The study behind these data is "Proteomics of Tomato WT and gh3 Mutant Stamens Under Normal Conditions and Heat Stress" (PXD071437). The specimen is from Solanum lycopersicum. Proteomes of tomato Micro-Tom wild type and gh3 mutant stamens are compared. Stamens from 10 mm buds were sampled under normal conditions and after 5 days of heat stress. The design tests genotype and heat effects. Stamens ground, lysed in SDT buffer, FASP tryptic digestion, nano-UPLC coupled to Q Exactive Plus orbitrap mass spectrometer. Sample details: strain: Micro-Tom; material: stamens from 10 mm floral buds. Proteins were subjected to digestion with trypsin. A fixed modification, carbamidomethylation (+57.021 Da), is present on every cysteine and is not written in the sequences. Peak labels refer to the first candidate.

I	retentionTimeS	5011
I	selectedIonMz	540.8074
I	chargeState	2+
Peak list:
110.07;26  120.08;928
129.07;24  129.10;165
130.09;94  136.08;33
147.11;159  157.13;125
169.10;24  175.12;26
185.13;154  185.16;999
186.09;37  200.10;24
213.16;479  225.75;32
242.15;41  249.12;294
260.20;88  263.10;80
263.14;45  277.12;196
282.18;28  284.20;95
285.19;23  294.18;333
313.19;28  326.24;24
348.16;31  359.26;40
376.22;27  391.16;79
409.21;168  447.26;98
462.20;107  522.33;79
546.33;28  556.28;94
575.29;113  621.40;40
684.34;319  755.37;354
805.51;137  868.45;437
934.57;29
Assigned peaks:
- F immonium, 120.08
- int AG, 129.07
- y1-18, 129.10
- y1-17, 130.09
- y1, 147.11
- int LA-28, 157.13
- int LA, 185.13
- a2, 185.16
- int AGA, 200.10
- b2, 213.16
- int LAG, 242.15
- int FD, 263.10
- int VLA, 284.20
- y2, 294.18
- int LAGA, 313.19
- b3, 326.24
- int GAFD, 391.16
- y3, 409.21
- y4, 556.28
- y6, 684.34
- y7, 755.37
- y8, 868.45
Likeliest peptide: LVLAGAFDFK, firm, 99%
Modified residues: none
Theoretical neutral mass: 1079.6015 Da
Share of listed intensity explained: 77%
Observed mass: 1079.600 Da
Stretches of unproven order: L1-V2, G5-A6
Likely also present: FEALVYVLK (2+), giving y2 260.20, b2 277.12, b3 348.16, y3 359.26, y4 522.33, y5 621.40, y7 805.51